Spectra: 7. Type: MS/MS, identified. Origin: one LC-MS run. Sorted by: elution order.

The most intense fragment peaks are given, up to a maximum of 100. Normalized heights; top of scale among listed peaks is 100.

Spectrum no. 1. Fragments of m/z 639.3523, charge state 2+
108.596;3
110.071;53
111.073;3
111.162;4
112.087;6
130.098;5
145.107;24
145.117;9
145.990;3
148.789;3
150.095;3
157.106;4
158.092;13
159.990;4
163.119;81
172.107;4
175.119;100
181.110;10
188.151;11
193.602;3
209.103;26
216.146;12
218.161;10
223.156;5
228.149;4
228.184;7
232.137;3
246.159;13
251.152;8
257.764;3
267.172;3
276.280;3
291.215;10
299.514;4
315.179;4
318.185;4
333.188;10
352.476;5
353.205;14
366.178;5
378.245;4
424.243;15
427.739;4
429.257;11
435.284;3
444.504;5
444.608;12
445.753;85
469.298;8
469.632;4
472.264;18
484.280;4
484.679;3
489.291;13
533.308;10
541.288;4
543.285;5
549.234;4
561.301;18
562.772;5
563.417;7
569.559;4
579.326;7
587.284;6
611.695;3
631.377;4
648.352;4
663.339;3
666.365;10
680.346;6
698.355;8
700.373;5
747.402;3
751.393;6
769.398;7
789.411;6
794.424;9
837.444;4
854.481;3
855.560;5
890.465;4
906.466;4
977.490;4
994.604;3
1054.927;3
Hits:
- [+144.1021]-AHAHLDTGRR, probability 99%
PTMs: an iTRAQ 4-plex tag on the N-terminus; Explained intensity: 41%; Protein: Neutral alpha-glucosidase AB (GANAB, Q14697); Protein's organism: Homo sapiens
Annotation:
m/z 110.071: H immonium
m/z 111.073: H immonium iso1
m/z 112.087: R-NH3 immonium
m/z 145.107: tag ion
m/z 157.106: y1-H2O
m/z 158.092: y1-NH3
m/z 175.119: y1
m/z 188.151: a1
m/z 216.146: b1
m/z 315.179: int. TGR
m/z 353.205: b2
m/z 366.178: int. HLD
m/z 424.243: b3
m/z 427.739: y7²⁺
m/z 472.264: y4-NH3
m/z 489.291: y4
m/z 533.308: a4
m/z 543.285: b4-H2O
m/z 561.301: b4
m/z 587.284: y5-NH3
m/z 700.373: y6-NH3
m/z 789.411: b6
m/z 837.444: y7-NH3
m/z 890.465: b7

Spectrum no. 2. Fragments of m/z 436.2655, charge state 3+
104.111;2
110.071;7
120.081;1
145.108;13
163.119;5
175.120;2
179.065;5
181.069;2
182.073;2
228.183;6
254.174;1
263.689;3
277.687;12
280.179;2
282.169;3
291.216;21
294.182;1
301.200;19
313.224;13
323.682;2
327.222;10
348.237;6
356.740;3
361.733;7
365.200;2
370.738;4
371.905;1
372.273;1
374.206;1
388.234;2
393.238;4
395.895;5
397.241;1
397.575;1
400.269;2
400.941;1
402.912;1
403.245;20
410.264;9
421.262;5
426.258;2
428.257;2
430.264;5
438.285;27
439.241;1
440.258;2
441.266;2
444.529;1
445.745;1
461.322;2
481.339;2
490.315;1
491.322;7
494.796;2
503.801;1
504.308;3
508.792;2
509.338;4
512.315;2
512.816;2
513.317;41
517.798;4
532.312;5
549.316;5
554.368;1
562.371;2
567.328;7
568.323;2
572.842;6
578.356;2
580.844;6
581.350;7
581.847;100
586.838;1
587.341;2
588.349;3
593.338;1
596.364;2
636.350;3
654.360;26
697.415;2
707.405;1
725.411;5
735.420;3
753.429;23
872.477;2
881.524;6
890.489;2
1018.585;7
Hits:
- [+144.1021]-HK[+144.1021]VSEFK[+144.1021], probability 99%
PTMs: an iTRAQ 4-plex tag on the N-terminus, an iTRAQ 4-plex tag on K2 and an iTRAQ 4-plex tag on K7; Explained intensity: 42%; Protein: Splicing factor 3A subunit 1 (SF3A1, Q15459); Protein's organism: Homo sapiens
Annotation:
m/z 110.071: H immonium
m/z 120.081: F immonium
m/z 145.108: tag ion
m/z 254.174: a1
m/z 277.687: b2²⁺
m/z 282.169: b1
m/z 291.216: y1
m/z 327.222: b3²⁺
m/z 361.733: b4-H2O²⁺
m/z 370.738: b4²⁺
m/z 421.262: y2-NH3
m/z 426.258: b5-H2O²⁺
m/z 430.264: precursor-H2O³⁺
m/z 438.285: y2
m/z 504.308: y6-H2O²⁺
m/z 508.792: b6²⁺
m/z 513.317: y6²⁺
m/z 549.316: y3-H2O
m/z 554.368: b2
m/z 567.328: y3
m/z 568.323: y3 iso1
m/z 588.349: int. K[+144.1021]VSE
m/z 636.350: y4-H2O
m/z 654.360: y4
m/z 735.420: y5-H2O
m/z 753.429: y5

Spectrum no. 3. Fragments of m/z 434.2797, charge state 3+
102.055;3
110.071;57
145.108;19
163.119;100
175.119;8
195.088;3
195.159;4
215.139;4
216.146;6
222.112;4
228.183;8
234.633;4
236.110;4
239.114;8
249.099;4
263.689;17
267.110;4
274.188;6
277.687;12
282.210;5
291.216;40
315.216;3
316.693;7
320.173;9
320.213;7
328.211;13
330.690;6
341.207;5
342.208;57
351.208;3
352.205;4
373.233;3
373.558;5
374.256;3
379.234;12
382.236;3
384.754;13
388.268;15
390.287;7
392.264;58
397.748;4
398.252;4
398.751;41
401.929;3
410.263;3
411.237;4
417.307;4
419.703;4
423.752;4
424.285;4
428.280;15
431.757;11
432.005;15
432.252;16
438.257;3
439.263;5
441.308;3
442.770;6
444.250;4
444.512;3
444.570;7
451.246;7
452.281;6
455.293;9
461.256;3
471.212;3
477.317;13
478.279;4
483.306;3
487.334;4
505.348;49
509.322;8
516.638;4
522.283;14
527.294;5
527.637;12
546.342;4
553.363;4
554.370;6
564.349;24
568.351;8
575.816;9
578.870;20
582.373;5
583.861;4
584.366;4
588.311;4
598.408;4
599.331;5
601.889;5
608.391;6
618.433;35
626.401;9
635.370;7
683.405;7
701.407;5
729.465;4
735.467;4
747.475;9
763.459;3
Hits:
- [+144.1021]-K[+144.1021]HELLTK[+144.1021], probability 99%
PTMs: an iTRAQ 4-plex tag on the N-terminus, an iTRAQ 4-plex tag on K1 and an iTRAQ 4-plex tag on K7; Explained intensity: 42%; Protein: E3 SUMO-protein ligase PIAS1 (PIAS1, O75925); Protein's organism: Homo sapiens
Annotation:
m/z 102.055: E immonium
m/z 110.071: H immonium
m/z 145.108: tag ion
m/z 274.188: y1-NH3
m/z 277.687: b2²⁺
m/z 291.216: y1
m/z 342.208: b3²⁺
m/z 374.256: y2-H2O
m/z 392.264: y2
m/z 398.751: b4²⁺
m/z 417.307: b1
m/z 428.280: precursor-H2O³⁺
m/z 442.770: y6²⁺
m/z 455.293: b5²⁺
m/z 487.334: y3-H2O
m/z 505.348: y3
m/z 554.370: b2
m/z 618.433: y4
m/z 683.405: b3
m/z 729.465: y5-H2O
m/z 747.475: y5

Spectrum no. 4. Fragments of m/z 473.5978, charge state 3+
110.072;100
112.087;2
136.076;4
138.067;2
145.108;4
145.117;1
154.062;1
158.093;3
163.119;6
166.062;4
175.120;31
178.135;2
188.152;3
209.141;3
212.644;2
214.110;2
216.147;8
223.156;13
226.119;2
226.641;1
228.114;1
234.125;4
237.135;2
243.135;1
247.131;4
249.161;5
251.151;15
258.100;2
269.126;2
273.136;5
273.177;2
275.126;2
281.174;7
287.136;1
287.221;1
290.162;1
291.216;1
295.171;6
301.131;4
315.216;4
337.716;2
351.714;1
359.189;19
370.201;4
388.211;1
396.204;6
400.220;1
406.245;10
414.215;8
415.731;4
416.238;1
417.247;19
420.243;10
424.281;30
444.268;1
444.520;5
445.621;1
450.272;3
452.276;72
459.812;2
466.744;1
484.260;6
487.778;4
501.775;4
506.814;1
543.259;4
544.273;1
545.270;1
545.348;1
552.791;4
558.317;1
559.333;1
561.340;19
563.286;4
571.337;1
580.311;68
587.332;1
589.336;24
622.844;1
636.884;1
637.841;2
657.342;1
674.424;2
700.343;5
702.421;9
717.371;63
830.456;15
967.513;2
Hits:
- [+144.1021]-AVHHLHYIER, probability 99%
PTMs: an iTRAQ 4-plex tag on the N-terminus; Explained intensity: 86%; Protein: Small ribosomal subunit protein uS5m (MRPS5, P82675); Protein's organism: Homo sapiens
Annotation:
m/z 110.072: H immonium
m/z 112.087: R-NH3 immonium
m/z 136.076: Y immonium
m/z 145.108: tag ion
m/z 158.093: y1-NH3
m/z 175.120: y1
m/z 188.152: a1
m/z 209.141: int. VH-CO
m/z 216.147: b1
m/z 223.156: int. HL-CO
m/z 226.641: b3²⁺
m/z 237.135: int. VH
m/z 243.135: int. IE
m/z 247.131: int. HH-CO
m/z 251.151: int. HL
m/z 273.136: int. HY-CO
m/z 275.126: int. HH
m/z 287.136: y2-NH3
m/z 287.221: a2
m/z 295.171: b4²⁺
m/z 301.131: int. HY
m/z 315.216: b2
m/z 351.714: b5²⁺
m/z 359.189: y5²⁺
m/z 388.211: int. HHL
m/z 400.220: y3-NH3
m/z 414.215: int. LHY
m/z 415.731: y6²⁺
m/z 416.238: y6²⁺ iso1
m/z 417.247: y3
m/z 420.243: b6²⁺
m/z 424.281: a3
m/z 452.276: b3
m/z 484.260: y7²⁺
m/z 501.775: b7²⁺
m/z 543.259: int. HYIE
m/z 544.273: y8-NH3²⁺
m/z 552.791: y8²⁺
m/z 558.317: b8²⁺
m/z 561.340: a4
m/z 563.286: y4-NH3
m/z 580.311: y4
m/z 589.336: b4
m/z 622.844: b9²⁺
m/z 674.424: a5
m/z 700.343: y5-NH3
m/z 702.421: b5
m/z 717.371: y5
m/z 830.456: y6
m/z 967.513: y7

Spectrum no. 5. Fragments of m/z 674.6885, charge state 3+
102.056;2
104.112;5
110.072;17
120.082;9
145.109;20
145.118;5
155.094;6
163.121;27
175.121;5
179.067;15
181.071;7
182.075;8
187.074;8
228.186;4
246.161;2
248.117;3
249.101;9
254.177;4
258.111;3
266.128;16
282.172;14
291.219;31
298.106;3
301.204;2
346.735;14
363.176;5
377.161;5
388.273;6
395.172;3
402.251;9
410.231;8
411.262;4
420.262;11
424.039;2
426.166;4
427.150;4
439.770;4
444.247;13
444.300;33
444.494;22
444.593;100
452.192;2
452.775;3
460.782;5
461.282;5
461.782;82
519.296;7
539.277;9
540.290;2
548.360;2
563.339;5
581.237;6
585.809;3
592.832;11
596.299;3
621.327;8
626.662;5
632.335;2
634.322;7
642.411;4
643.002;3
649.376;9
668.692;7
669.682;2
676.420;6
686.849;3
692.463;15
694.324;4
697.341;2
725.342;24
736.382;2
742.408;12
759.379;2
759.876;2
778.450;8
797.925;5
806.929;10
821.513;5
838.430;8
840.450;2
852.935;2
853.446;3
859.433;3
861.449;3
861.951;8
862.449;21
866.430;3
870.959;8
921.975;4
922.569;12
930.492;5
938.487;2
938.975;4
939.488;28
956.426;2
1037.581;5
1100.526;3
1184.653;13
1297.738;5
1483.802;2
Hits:
- [+144.1021]-HQEGEIFDTEK[+144.1021]EK[+144.1021], probability 99%
PTMs: an iTRAQ 4-plex tag on the N-terminus, an iTRAQ 4-plex tag on K11 and an iTRAQ 4-plex tag on K13; Explained intensity: 48%; Protein: Large ribosomal subunit protein eL6 (RPL6, Q02878); Protein's organism: Homo sapiens
Annotation:
m/z 102.056: E immonium
m/z 110.072: H immonium
m/z 120.082: F immonium
m/z 145.109: tag ion
m/z 187.074: int. EG
m/z 254.177: a1
m/z 258.111: int. QE
m/z 282.172: b1
m/z 291.219: y1
m/z 346.735: y3²⁺
m/z 363.176: b5²⁺
m/z 402.251: y2-H2O
m/z 410.231: b2
m/z 411.262: y4²⁺
m/z 420.262: y2
m/z 452.775: y5-H2O²⁺
m/z 461.782: y5²⁺
m/z 519.296: y6²⁺
m/z 539.277: b3
m/z 540.290: b3 iso1
m/z 592.832: y7²⁺
m/z 596.299: b4
m/z 649.376: y8²⁺
m/z 668.692: precursor-H2O³⁺
m/z 692.463: y3
m/z 697.341: a5
m/z 725.342: b5
m/z 742.408: y10²⁺
m/z 797.925: y11-H2O²⁺
m/z 806.929: y11²⁺
m/z 821.513: y4
m/z 838.430: b6
m/z 861.951: y12-H2O²⁺
m/z 862.449: y12-NH3²⁺
m/z 866.430: b12²⁺
m/z 870.959: y12²⁺
m/z 1037.581: y6
m/z 1100.526: b8
m/z 1184.653: y7
m/z 1297.738: y8
m/z 1483.802: y10

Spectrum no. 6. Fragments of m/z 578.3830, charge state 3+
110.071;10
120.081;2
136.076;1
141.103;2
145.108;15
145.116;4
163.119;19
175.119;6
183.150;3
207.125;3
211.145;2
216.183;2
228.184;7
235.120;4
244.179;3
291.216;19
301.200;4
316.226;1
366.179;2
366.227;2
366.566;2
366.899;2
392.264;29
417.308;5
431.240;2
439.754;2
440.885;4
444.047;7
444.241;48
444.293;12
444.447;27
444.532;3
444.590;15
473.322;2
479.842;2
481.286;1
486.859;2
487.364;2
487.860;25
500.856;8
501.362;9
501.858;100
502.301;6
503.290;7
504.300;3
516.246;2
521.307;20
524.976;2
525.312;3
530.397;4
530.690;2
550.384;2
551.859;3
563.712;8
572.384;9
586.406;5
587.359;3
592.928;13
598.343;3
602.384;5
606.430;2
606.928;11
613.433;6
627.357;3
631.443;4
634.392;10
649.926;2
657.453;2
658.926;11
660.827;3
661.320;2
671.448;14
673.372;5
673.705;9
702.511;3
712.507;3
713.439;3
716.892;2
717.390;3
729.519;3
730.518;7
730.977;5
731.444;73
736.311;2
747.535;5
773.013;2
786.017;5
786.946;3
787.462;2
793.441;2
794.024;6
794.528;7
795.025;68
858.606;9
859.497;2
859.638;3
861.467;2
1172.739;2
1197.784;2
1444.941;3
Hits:
- [+144.1021]-K[+144.1021]LTVK[+144.1021]PIETK[+144.1021], probability 99%
PTMs: an iTRAQ 4-plex tag on the N-terminus, an iTRAQ 4-plex tag on K1, an iTRAQ 4-plex tag on K5 and an iTRAQ 4-plex tag on K10; Explained intensity: 44%; Protein: PSME3-interacting protein (PSME3IP1, Q9GZU8); Protein's organism: Homo sapiens
Annotation:
m/z 145.108: tag ion
m/z 183.150: int. PI-CO
m/z 211.145: int. PI
m/z 291.216: y1
m/z 316.226: b3²⁺
m/z 366.227: y5²⁺
m/z 392.264: y2
m/z 417.308: b1
m/z 473.322: int. TVK[+144.1021]
m/z 501.858: b5²⁺
m/z 503.290: y3-H2O
m/z 504.300: y3-H2O iso1
m/z 521.307: y3
m/z 530.397: b2
m/z 550.384: b6²⁺
m/z 551.859: y7²⁺
m/z 572.384: precursor-H2O³⁺
m/z 586.406: int. LTVK[+144.1021]
m/z 602.384: y8²⁺
m/z 606.928: b7²⁺
m/z 613.433: b3-H2O
m/z 631.443: b3
m/z 634.392: y4
m/z 649.926: y9-H2O²⁺
m/z 658.926: y9²⁺
m/z 671.448: b8²⁺
m/z 713.439: y5-H2O
m/z 731.444: y5

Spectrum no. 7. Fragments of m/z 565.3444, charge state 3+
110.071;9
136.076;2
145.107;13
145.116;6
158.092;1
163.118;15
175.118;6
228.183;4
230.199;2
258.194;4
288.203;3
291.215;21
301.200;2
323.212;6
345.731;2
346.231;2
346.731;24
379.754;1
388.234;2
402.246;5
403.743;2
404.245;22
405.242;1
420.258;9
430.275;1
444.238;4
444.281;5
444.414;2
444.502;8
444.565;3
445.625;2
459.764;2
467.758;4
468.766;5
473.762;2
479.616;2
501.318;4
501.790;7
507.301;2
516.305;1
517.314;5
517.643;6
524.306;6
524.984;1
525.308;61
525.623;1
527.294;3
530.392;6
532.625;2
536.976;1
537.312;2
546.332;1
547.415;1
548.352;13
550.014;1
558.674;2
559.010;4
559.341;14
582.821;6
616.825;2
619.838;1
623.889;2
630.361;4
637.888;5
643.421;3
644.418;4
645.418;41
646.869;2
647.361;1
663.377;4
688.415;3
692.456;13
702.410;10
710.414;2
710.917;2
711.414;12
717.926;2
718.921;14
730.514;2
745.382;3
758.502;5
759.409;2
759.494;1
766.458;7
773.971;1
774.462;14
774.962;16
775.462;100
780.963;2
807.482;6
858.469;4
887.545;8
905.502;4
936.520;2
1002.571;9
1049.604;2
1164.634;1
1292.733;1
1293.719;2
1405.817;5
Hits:
- [+144.1021]-LK[+144.1021]DLEDK[+144.1021]EK[+144.1021], probability 99%
PTMs: an iTRAQ 4-plex tag on the N-terminus, an iTRAQ 4-plex tag on K2, an iTRAQ 4-plex tag on K7 and an iTRAQ 4-plex tag on K9; Explained intensity: 51%; Protein: E3 ubiquitin-protein ligase BRE1A (RNF20, Q5VTR2); Protein's organism: Homo sapiens
Annotation:
m/z 145.107: tag ion
m/z 230.199: a1
m/z 258.194: b1
m/z 291.215: y1
m/z 323.212: b3²⁺
m/z 346.731: y3²⁺
m/z 379.754: b4²⁺
m/z 388.234: int. K[+144.1021]D
m/z 402.246: y2-H2O
m/z 404.245: y4²⁺
m/z 420.258: y2
m/z 444.281: b5²⁺
m/z 459.764: y5-H2O²⁺
m/z 468.766: y5²⁺
m/z 479.616: y8³⁺
m/z 501.318: int. K[+144.1021]DL
m/z 501.790: b6²⁺
m/z 516.305: y6-H2O²⁺
m/z 525.308: y6²⁺
m/z 530.392: b2
m/z 559.341: precursor-H2O³⁺
m/z 582.821: y7²⁺
m/z 630.361: int. K[+144.1021]DLE
m/z 637.888: b7²⁺
m/z 645.418: b3
m/z 692.456: y3
m/z 702.410: b8²⁺
m/z 710.414: y8-NH3²⁺
m/z 710.917: y8-NH3²⁺ iso1
m/z 718.921: y8²⁺
m/z 730.514: a4
m/z 758.502: b4
m/z 759.494: b4 iso1
m/z 807.482: y4
m/z 887.545: b5
m/z 936.520: y5
m/z 1002.571: b6
m/z 1049.604: y6
m/z 1164.634: y7

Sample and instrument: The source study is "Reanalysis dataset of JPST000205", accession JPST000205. organism=Homo sapiens. The sample: strain: HCT116; material: cells; health: colorectal cancer; itraq mix: metastatic clone (116, 117) vs non-metastatic parent clone (114, 115). The proteins underwent trypsin digestion. Mass spectrometer: LTQ Orbitrap Velos.